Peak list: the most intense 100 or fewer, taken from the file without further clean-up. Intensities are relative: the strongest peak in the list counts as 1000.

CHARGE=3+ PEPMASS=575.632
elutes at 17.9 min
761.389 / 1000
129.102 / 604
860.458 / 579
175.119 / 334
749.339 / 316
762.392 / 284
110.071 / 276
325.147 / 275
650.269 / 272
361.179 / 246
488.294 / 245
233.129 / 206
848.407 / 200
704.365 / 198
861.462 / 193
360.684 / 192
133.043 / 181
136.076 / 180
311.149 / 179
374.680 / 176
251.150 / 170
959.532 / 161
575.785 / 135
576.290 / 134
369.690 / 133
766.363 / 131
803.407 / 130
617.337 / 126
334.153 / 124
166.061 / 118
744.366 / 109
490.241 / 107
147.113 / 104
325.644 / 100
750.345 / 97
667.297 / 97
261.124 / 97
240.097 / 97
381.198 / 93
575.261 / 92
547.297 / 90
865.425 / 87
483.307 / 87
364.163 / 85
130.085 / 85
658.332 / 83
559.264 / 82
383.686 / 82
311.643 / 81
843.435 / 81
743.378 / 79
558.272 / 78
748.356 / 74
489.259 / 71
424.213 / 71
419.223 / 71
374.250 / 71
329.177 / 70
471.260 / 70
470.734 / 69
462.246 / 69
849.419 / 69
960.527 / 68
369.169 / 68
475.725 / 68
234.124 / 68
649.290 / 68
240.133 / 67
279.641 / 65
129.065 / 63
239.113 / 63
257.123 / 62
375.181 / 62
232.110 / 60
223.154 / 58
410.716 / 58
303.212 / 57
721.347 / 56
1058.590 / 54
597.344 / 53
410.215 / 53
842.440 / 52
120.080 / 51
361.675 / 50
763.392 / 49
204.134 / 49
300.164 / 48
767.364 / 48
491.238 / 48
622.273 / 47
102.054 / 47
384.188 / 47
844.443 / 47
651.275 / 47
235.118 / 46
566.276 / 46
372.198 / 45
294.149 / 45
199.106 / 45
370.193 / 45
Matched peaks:
* 102.054 = imm. E
* 110.071 = imm. H
* 133.043 = imm. C(cam)
* 175.119 = y1
* 223.154 = int LH-CO
* 239.113 = b2-H2O
* 240.097 = b2-NH3
* 251.150 = int LH
* 257.123 = b2
* 300.164 = y5-H2O++
* 303.212 = y2
* 325.147 = b5-H2O++
* 325.644 = b5-NH3++
* 334.153 = b5++
* 372.198 = y7-H2O++
* 374.250 = y3
* 374.680 = b6-H2O++
* 375.181 = b6-H2O++ M+1
* 381.198 = y7++
* 383.686 = b6++
* 384.188 = b6++ M+1
* 424.213 = b7-H2O++
* 471.260 = y4-NH3
* 488.294 = y4
* 489.259 = b4-H2O
* 490.241 = b4-NH3
* 617.337 = y5
* 649.290 = b5-H2O
* 650.269 = b5-NH3
* 651.275 = b5-NH3 M+1
* 667.297 = b5
* 704.365 = y6
* 743.378 = y7-H2O
* 744.366 = y7-NH3
* 748.356 = b6-H2O
* 749.339 = b6-NH3
* 750.345 = b6-NH3 M+1
* 761.389 = y7
* 762.392 = y7 M+1
* 763.392 = y7 M+2
* 766.363 = b6
* 767.364 = b6 M+1
* 842.440 = y8-H2O
* 843.435 = y8-NH3
* 844.443 = y8-NH3 M+1
* 848.407 = b7-NH3
* 849.419 = b7-NH3 M+1
* 860.458 = y8
* 861.462 = y8 M+1
* 865.425 = b7
* 959.532 = y9
* 1058.590 = y10
Proposed sequence: QQLHC[+57.0215]VVVGSENAKR
Conf.: 0.99
PTMs: carbamidomethylation on C5
Elemental formula: C71H121N25O23S
Monoisotopic mass: 1723.8788 Da
Explained intensity: 62%
Backbone bonds with an ion: 11 of 14
Measured neutral mass: 1723.874 Da

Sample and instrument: Experimental condition: run type: standard. These are HCD spectra. No biological sample was used; the peptides were synthesised.